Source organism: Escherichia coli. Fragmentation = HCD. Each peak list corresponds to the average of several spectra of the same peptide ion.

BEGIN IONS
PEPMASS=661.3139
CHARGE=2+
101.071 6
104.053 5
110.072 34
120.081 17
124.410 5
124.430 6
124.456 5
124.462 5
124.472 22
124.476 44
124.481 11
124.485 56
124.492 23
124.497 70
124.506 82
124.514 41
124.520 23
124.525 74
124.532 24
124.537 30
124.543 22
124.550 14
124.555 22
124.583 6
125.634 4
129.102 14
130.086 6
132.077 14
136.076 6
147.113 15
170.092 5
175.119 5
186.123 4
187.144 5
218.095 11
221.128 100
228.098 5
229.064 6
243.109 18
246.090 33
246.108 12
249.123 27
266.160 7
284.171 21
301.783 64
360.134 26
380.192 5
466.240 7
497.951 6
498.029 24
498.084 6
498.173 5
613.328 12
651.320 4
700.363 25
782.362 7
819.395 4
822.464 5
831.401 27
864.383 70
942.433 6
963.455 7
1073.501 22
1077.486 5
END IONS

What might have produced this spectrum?
TFNQMSSELHK
P(correct): 0.99
Competing matches: nothing close

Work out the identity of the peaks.
y1 +K 147.113
y2 +H 284.171
y5 +SEL 613.328
y6 +S 700.363
y7 +M 831.401
y9 +NQ 1073.501
b2 +TF 249.123
y1-18 129.102
y1-17 130.086
y2-18 266.160
y8-17 942.433
a2 221.128
internal ELH 380.192
imm. Q 101.071
imm. M 104.053
imm. H 110.072
imm. F 120.081

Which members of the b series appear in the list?
b2.